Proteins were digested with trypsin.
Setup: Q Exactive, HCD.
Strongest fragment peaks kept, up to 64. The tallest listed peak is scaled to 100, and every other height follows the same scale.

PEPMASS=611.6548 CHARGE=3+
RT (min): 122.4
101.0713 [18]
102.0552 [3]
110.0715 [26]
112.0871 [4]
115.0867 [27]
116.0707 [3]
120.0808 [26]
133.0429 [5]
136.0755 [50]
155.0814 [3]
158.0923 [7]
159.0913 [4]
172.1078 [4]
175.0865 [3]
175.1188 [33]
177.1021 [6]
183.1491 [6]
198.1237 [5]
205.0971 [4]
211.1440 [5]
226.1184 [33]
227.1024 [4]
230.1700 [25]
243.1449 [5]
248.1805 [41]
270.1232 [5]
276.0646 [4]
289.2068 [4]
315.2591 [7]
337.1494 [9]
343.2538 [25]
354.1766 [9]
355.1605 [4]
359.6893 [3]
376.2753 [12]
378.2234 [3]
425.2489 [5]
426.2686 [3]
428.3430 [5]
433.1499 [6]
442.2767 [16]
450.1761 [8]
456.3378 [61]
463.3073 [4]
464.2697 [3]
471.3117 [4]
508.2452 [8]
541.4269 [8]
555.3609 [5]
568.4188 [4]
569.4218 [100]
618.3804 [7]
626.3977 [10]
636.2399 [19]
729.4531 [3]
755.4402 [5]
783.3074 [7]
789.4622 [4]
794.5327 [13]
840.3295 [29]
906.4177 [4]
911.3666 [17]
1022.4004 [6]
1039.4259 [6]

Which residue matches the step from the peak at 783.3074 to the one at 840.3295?
The residue matching the gap of 57.0221 is glycine (G), residue mass 57.0215.

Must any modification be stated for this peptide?
Yes, it bears a TMT 6/10/11-plex tag on the N-terminus and carbamidomethylation on C12.

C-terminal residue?
The residue is arginine (R).

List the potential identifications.
[+229.1629]-LLLPQQAGFGEC[+57.0215]DR
Reliability: 99%
Next best: n/a

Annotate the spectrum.
b3 (569.4218); b2 (456.3378); y1 (175.1188); internal-PQ (226.1184); y7 (840.3295); Imm-F (120.0808); b1 (343.2538); tag ion (230.1700); y5 (636.2399); Imm-Q (101.0713); y8 (911.3666); b5 (794.5327); internal-PQQ (354.1766); a3 (541.4269); y3 (450.1761); y1-NH3 (158.0923); y6 (783.3074); a1 (315.2591); internal-GF-CO (177.1021); internal-LP-CO (183.1491); y9 (1039.4259); y9-NH3 (1022.4004); y3-NH3 (433.1499); Imm-C(cam) (133.0429); internal-LP (211.1440); internal-PQ-CO (198.1237); a2 (428.3430); Imm-R-NH3 (112.0871); internal-C[+57.0215]D (276.0646); internal-GF (205.0971); Imm-E (102.0552)

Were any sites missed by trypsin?
No missed cleavages.

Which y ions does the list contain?
y1, y3, y5, y6, y7, y8 and y9.

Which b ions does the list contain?
b1, b2, b3 and b5.